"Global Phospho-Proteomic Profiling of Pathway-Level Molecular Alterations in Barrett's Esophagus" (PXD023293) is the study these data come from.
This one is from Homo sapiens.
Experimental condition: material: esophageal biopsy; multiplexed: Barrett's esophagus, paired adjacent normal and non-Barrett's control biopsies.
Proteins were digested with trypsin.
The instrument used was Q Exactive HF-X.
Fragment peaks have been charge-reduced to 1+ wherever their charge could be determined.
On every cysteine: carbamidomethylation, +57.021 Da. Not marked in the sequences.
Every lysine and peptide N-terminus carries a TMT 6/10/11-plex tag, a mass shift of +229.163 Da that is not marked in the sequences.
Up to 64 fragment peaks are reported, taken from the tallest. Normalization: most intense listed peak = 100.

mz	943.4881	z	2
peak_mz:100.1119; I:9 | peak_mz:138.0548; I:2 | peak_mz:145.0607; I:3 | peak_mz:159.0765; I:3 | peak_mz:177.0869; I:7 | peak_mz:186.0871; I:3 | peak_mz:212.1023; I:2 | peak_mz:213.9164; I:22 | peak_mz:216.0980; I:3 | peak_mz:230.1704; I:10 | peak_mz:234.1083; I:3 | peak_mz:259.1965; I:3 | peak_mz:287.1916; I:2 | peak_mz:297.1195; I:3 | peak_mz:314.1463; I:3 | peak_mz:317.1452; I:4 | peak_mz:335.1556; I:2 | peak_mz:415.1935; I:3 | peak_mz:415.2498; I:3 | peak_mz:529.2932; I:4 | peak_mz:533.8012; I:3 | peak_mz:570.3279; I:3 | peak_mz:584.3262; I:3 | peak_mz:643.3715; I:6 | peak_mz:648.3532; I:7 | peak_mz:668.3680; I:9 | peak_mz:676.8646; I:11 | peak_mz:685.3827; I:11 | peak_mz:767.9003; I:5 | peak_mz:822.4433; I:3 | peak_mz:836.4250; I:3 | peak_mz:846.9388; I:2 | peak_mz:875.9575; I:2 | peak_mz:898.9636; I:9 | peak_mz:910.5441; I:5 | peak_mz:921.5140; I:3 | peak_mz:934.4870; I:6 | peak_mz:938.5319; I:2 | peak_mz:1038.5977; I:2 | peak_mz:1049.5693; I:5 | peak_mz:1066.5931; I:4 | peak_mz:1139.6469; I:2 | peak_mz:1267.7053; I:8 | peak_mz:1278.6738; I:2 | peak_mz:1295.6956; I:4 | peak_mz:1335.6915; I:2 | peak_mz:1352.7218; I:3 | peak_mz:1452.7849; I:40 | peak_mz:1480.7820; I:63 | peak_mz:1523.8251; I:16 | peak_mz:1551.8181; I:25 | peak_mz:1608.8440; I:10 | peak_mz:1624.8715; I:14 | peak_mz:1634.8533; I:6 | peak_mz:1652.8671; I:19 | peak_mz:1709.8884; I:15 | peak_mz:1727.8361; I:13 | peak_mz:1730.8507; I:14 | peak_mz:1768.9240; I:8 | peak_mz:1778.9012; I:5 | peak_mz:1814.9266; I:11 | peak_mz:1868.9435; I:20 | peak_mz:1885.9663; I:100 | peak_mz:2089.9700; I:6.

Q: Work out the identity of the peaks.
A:
- 177.09: y2
- 234.11: y3
- 335.16: y4
- 287.19: b1
- 415.25: b2
- 529.29: b3
- 938.53: b7
- 1066.59: b8
- 533.80: b8++
- 584.33: b9++
- 1295.70: b10
- 648.35: b10++
- 1352.72: b11
- 676.86: b11++
- 1480.78: b12
- 1551.82: b13
- 1652.87: b14
- 1709.89: b15
- 898.96: b16++
- 159.08: y2-H2O
- 216.10: y3-H2O
- 317.15: y4-H2O
- 668.37: b4-NH3
- 822.44: b6-NH3
- 921.51: b7-NH3
- 1049.57: b8-NH3
- 1278.67: b10-NH3
- 1335.69: b11-NH3
- 767.90: b13-NH3++
- 1634.85: b14-H2O
- 846.94: b15-NH3++
- 1778.90: b16-H2O
- 259.20: a1
- 910.54: a7
- 1038.60: a8
- 1267.71: a10
- 1452.78: a12
- 1523.83: a13
- 1624.87: a14
- 934.49: parent-H2O++
- 1885.97: parent
- 145.06: internal-GS
- 186.09: internal-QG
- 314.15: internal-QGQ
- 415.19: internal-QTQG
- 230.17: intact tag

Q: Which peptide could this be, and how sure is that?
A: GQNRPGVQTQGQATGSA (0.99)

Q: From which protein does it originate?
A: Cornulin (CRNN, Q9UBG3), residues 146 to 162.

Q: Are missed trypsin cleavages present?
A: No missed cleavages.